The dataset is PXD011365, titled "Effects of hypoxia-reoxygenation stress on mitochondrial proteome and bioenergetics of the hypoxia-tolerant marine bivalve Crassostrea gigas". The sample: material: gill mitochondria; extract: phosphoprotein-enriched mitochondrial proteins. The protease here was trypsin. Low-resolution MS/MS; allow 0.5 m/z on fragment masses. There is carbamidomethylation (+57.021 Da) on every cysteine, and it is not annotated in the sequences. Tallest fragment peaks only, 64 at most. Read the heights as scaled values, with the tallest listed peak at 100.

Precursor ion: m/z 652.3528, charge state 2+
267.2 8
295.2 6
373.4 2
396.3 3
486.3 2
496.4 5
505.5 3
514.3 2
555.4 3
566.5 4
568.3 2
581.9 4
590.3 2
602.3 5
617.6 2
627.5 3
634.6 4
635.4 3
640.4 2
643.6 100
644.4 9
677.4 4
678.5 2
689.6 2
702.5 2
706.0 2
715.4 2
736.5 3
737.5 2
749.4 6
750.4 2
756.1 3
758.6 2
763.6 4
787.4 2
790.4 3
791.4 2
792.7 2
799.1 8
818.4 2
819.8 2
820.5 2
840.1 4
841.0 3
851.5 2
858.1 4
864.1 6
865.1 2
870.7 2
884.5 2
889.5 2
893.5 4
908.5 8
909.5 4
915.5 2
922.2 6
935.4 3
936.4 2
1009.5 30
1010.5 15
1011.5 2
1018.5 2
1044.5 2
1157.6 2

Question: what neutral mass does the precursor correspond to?
A neutral mass of 1302.691 Da follows from (m/z − 1.00728) × 2.

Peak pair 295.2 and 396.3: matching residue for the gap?
Gap 101.1: threonine (T), residue mass 101.0.

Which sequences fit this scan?
FFTGDSYIILK
P(correct): 99%
Could also be: none found

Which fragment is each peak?
y6 at 736.5, y8 at 908.5, y9 at 1009.5, y9²⁺ at 505.5, b2 at 295.2, b3 at 396.3, b7 at 818.4, a2 at 267.2, precursor-H2O²⁺ at 643.6, y6 isotope at 737.5, y8 isotope at 909.5, y9 isotope at 1010.5

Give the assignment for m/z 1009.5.
m/z 1009.5: y9, the last 9 residues (TGDSYIILK), charge 1+.

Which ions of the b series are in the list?
b2, b3 and b7.